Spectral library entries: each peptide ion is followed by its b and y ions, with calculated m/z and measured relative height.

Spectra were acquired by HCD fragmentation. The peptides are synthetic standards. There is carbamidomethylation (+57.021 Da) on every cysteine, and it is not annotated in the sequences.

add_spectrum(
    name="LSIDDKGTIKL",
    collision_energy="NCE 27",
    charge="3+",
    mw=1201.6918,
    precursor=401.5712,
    masses=[132.102, 201.123, 260.197, 330.226, 373.281, 387.740, 429.234, 445.253, 501.795, 531.350, 536.306, 545.311, 659.445, 774.472, 830.425, 889.499],
    heights=[18, 39, 26, 3, 3, 17, 2, 33, 40, 13, 12, 100, 8, 9, 16, 52],
    label=["y1", "b2", "y2", "y6^2+", "y3", "y7^2+", "b4", "y8^2+", "y9^2+", "y5", "b10^2+", "y10^2+", "y6", "y7", "b8", "y8"]
)

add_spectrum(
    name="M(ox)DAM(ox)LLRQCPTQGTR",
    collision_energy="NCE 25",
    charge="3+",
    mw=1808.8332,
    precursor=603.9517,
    masses=[175.119, 263.070, 330.177, 333.188, 334.107, 432.209, 461.247, 474.222, 481.142, 496.239, 552.272, 576.254, 608.814, 659.347, 665.356, 738.874, 774.393, 819.378, 831.906, 947.436, 1151.501],
    heights=[8, 49, 24, 12, 28, 9, 10, 6, 14, 9, 92, 34, 75, 92, 69, 92, 100, 13, 61, 7, 5],
    label=["y1", "b2", "y6^2+", "y3", "b3", "b7^2+", "y4", "y8^2+", "b4", "b8^2+", "y9^2+", "b9^2+", "y10^2+", "y6", "y11^2+", "y12^2+", "y13^2+", "y7", "y14^2+", "y8", "b9"]
)

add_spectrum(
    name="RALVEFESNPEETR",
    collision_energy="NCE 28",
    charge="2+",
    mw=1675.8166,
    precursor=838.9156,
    masses=[175.119, 276.167, 405.209, 569.341, 631.305, 832.380, 845.452, 1046.526, 1108.491, 1237.533, 1272.622, 1401.664, 1502.712, 1520.723],
    heights=[40, 100, 25, 43, 9, 46, 36, 50, 30, 17, 36, 66, 8, 19],
    label=["y1", "y2", "y3", "b5", "y5", "y7", "b7", "b9", "y9", "y10", "b11", "b12", "b13", "y13"]
)

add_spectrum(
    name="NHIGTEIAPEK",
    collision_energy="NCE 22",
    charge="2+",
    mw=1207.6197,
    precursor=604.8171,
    masses=[147.113, 252.109, 276.155, 365.193, 373.208, 422.215, 444.245, 523.262, 547.796, 557.329, 652.305, 686.372, 765.389, 787.420, 836.426, 844.441, 957.525, 1062.521],
    heights=[6, 100, 2, 69, 44, 5, 12, 3, 28, 7, 7, 4, 9, 6, 29, 87, 75, 6],
    label=["y1", "b2", "y2", "b3", "y3", "b4", "y4", "b5", "y10^2+", "y5", "b6", "y6", "b7", "y7", "b8", "y8", "y9", "b10"]
)

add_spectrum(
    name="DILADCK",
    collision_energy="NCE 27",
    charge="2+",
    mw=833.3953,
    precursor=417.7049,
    masses=[147.113, 229.118, 303.649, 307.143, 342.202, 360.191, 413.239, 422.170, 493.208, 606.292, 719.376],
    heights=[3, 31, 5, 46, 3, 1, 1, 18, 44, 100, 1],
    label=["y1", "b2", "y5^2+", "y2", "b3", "y6^2+", "b4", "y3", "y4", "y5", "y6"]
)

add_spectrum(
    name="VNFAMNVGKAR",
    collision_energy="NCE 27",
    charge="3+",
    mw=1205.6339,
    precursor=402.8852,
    masses=[175.119, 214.119, 216.140, 246.156, 265.674, 322.696, 361.187, 374.251, 388.216, 423.734, 431.272, 497.269, 530.341, 554.290, 644.384, 775.424, 846.461],
    heights=[15, 49, 2, 14, 2, 19, 2, 7, 78, 83, 93, 100, 37, 54, 81, 67, 55],
    label=["y1", "b2", "y4^2+", "y2", "y5^2+", "y6^2+", "b3", "y3", "y7^2+", "y8^2+", "y4", "y9^2+", "y5", "y10^2+", "y6", "y7", "y8"]
)

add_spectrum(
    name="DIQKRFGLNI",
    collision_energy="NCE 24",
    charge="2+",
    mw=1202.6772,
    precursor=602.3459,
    masses=[132.102, 229.118, 246.145, 357.177, 359.229, 416.250, 423.235, 479.777, 488.290, 536.799, 544.832, 563.319, 641.373, 719.420, 788.441, 845.463, 847.515, 958.547, 975.573],
    heights=[3, 33, 34, 19, 5, 3, 3, 44, 88, 85, 100, 12, 20, 31, 8, 7, 35, 28, 29],
    label=["y1", "b2", "y2", "b3", "y3", "y4", "b7^2+", "b8^2+", "y8^2+", "b9^2+", "y9^2+", "y5", "b5", "y6", "b6", "b7", "y7", "b8", "y8"]
)

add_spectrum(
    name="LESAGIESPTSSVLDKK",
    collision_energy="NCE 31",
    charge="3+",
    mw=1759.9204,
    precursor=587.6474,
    masses=[147.113, 243.134, 275.208, 330.166, 345.213, 390.235, 401.203, 458.225, 487.779, 503.319, 531.295, 571.309, 595.817, 602.387, 652.359, 680.870, 689.419, 700.351, 716.388, 759.904, 776.451, 787.383, 824.425, 877.499, 974.552, 1061.584, 1190.626, 1360.732],
    heights=[13, 78, 21, 13, 2, 7, 2, 15, 24, 11, 18, 3, 16, 5, 11, 41, 7, 8, 17, 100, 13, 5, 20, 10, 42, 30, 26, 3],
    label=["y1", "b2", "y2", "b3", "y6^2+", "y3", "b4", "b5", "y9^2+", "y4", "y10^2+", "b6", "y11^2+", "y5", "y12^2+", "y13^2+", "y6", "b7", "y14^2+", "y15^2+", "y7", "b8", "y16^2+", "y8", "y9", "y10", "y11", "y13"]
)

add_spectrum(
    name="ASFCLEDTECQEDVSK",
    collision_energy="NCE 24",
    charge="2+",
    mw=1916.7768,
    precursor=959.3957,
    masses=[147.113, 234.145, 448.240, 466.175, 577.283, 579.260, 705.341, 708.302, 806.827, 823.329, 865.372, 994.415, 1095.462, 1210.489, 1339.532, 1452.616, 1612.646],
    heights=[5, 43, 20, 21, 11, 14, 22, 13, 28, 10, 37, 30, 42, 69, 100, 65, 20],
    label=["y1", "y2", "y4", "b4", "y5", "b5", "y6", "b6", "y13^2+", "b7", "y7", "y8", "y9", "y10", "y11", "y12", "y13"]
)

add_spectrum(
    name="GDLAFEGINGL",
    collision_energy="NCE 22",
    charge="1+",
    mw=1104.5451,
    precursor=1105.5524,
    masses=[286.140, 303.166, 357.177, 473.272, 504.245, 602.314, 633.288, 690.309, 749.383, 803.393, 820.420, 917.436, 933.504, 974.458],
    heights=[3, 4, 6, 16, 12, 33, 33, 31, 35, 100, 6, 35, 4, 27],
    label=["b3", "y3", "b4", "y5", "b5", "y6", "b6", "b7", "y7", "b8", "y8", "b9", "y9", "b10"]
)

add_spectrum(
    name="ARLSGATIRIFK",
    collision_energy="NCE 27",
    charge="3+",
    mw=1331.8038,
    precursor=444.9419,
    masses=[147.113, 228.146, 278.664, 294.181, 329.188, 338.729, 389.253, 407.265, 424.771, 428.262, 453.282, 463.780, 485.283, 496.798, 520.322, 553.340, 556.320, 563.366, 593.856, 631.391, 657.368, 676.450, 777.498],
    heights=[19, 2, 3, 6, 3, 3, 10, 2, 3, 1, 1, 30, 16, 3, 30, 6, 21, 9, 100, 2, 9, 10, 10],
    label=["y1", "b2", "b6^2+", "y2", "b7^2+", "y5^2+", "y6^2+", "y3", "y7^2+", "b4", "y8^2+", "b9^2+", "b5", "y9^2+", "b10^2+", "y10^2+", "b6", "y4", "b11^2+", "y11^2+", "b7", "y5", "y6"]
)